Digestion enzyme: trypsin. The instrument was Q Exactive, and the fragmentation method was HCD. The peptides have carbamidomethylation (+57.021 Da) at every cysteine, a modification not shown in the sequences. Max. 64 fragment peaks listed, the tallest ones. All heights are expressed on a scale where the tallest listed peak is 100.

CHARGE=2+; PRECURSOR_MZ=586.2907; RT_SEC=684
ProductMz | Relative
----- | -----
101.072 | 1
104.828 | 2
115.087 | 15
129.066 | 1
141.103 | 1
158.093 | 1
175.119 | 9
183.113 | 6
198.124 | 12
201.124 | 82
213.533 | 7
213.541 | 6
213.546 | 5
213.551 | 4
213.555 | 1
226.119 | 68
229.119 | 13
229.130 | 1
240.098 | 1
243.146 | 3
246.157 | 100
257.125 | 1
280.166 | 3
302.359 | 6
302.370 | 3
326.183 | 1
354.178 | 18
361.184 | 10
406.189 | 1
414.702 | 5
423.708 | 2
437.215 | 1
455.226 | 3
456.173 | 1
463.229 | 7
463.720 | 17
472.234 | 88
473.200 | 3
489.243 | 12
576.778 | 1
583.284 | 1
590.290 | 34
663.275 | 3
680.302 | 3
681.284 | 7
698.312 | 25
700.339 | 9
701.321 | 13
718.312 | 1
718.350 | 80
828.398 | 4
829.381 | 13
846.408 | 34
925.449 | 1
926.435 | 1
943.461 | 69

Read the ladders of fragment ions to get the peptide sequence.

Precursor record: m/z 586.2907 | charge 2+ | neutral mass 1170.567 Da.

y fragments, read from the C-terminus, starting with one water and one proton (19.018):
y1 175.119: +156.101 = R
y2 246.157: +71.038 = A
y3 361.184: +115.027 = D
y4 489.243: +128.059 = Q
y5 590.290: +101.047 = T
y6 718.350: +128.060 = Q
y7 846.408: +128.058 = Q
y8 943.461: +97.053 = P
Final y -> MH+: 228.11 = a gap that fits D + L/I, or E + V, or M + P (order open)

What the steps support is [gap 228.11]PQQTQDAR; they leave the rest open.

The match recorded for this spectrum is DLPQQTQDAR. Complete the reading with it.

228.11 Da is DL, whose residues add up to 228.111.
Whole peptide: calculated 1170.563 Da, measured 1170.567.

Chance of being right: 99%
Explained peaks:
- 101.072: Imm-Q
- 158.093: y1-NH3+
- 175.119: y1+
- 198.124: int. PQ-CO
- 201.124: a2+
- 226.119: int. PQ
- 229.119: b2+
- 229.130: y2-NH3+
- 246.157: y2+
- 257.125: int. QQ
- 354.178: int. PQQ
- 361.184: y3+
- 414.702: y7-H2O++
- 423.708: y7++
- 455.226: int. PQQT
- 463.229: y8-H2O++
- 463.720: y8-NH3++
- 472.234: y8++
- 473.200: int. QTQD
- 489.243: y4+
- 583.284: int. PQQTQ
- 590.290: y5+
- 698.312: int. PQQTQD
- 700.339: y6-H2O+
- 701.321: y6-NH3+
- 718.350: y6+
- 828.398: y7-H2O+
- 829.381: y7-NH3+
- 846.408: y7+
- 925.449: y8-H2O+
- 943.461: y8+